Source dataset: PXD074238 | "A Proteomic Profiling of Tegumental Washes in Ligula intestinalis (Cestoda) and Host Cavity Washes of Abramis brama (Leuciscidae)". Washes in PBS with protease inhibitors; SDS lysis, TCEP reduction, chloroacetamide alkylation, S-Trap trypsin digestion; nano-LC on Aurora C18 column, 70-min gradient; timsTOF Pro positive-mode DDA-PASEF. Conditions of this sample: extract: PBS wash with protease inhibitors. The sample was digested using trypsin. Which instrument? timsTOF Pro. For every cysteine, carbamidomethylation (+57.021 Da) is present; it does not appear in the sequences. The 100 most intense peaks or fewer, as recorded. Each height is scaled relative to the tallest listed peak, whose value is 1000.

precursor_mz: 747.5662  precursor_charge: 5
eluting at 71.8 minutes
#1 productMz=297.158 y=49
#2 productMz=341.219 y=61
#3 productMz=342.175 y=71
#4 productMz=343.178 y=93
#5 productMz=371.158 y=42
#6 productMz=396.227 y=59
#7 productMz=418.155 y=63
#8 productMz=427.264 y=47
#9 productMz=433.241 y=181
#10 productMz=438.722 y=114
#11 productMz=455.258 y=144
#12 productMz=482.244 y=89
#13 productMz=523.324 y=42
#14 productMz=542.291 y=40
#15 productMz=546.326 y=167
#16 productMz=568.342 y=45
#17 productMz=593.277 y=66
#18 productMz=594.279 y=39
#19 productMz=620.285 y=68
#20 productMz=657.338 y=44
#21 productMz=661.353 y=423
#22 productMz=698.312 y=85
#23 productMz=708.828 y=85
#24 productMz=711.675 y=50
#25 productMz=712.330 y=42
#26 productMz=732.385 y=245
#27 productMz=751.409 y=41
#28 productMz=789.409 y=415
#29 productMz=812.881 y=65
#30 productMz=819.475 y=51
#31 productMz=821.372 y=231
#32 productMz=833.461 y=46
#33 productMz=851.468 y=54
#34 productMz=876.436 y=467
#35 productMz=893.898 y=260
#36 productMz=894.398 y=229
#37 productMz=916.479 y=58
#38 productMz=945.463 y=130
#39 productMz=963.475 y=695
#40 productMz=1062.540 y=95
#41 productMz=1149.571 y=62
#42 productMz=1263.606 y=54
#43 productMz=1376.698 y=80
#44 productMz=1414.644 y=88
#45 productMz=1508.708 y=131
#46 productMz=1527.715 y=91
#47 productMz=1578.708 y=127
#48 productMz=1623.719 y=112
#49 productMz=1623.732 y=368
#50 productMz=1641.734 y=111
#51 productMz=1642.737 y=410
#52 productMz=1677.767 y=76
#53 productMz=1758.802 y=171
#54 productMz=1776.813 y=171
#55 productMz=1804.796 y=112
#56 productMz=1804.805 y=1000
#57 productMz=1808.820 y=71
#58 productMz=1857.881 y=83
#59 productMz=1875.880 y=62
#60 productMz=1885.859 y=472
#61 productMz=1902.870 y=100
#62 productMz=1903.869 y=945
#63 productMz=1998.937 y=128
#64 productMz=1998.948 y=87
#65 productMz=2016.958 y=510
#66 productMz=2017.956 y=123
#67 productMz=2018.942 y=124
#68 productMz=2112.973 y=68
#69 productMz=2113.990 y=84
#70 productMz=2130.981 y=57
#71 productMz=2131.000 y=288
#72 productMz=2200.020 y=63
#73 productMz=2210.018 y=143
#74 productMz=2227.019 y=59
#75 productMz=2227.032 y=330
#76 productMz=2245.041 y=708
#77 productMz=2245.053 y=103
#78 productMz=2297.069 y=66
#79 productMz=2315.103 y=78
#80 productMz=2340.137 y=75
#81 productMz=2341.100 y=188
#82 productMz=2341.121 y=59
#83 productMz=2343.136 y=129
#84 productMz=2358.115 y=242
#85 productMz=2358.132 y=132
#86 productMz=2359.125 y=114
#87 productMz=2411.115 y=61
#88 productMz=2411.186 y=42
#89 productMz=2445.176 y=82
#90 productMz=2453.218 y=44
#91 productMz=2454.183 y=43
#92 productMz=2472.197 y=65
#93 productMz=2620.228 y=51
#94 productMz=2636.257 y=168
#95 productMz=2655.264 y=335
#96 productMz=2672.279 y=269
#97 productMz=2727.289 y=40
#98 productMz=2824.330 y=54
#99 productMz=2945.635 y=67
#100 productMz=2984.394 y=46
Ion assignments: 963.475 is y9, 482.244 is y9²⁺, 1062.540 is y10, 1149.571 is y11, 1376.698 is y13, 876.436 is y16²⁺, 2245.041 is b18, 2358.115 is b19, 2672.279 is b22, 945.463 is y9-H2O, 1998.948 is y18-NH3, 2112.973 is b17-NH3, 2227.019 is b18-H2O, 2340.137 is b19-H2O, 2341.100 is b19-NH3, 2655.264 is b22-NH3, 2113.990 is b17-NH3 13C, 2341.121 is b19-H2O 13C, 2359.125 is b19 13C
Ranking:
1) QDPRPLPYLCHDEPYTFDINLSVNLKGEGMSQ: 55%
2) anything else: 45%